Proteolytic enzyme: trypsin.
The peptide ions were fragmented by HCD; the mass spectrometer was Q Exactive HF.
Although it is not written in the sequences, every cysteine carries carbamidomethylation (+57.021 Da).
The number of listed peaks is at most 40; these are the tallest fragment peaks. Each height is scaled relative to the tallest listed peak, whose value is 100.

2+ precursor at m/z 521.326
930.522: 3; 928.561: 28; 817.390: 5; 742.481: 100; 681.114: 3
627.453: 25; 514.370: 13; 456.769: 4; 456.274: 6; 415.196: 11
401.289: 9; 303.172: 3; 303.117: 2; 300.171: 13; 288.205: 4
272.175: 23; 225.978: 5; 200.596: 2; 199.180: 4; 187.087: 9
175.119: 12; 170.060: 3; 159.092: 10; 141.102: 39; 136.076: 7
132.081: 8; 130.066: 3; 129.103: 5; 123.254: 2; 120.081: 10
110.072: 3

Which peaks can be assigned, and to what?
immonium W = 159.092; y1 = 175.119; a2 = 272.175; y2 = 288.205; b2 = 300.171; y3 = 401.289; b3 = 415.196; y7-NH3++ = 456.274; y4 = 514.370; y5 = 627.453; y6 = 742.481; y7 = 928.561

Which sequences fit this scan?
LWDLLLLR (99%)

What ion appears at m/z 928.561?
That's y7 at m/z 928.561, in other words the last 7 residues (WDLLLLR), charge 1+.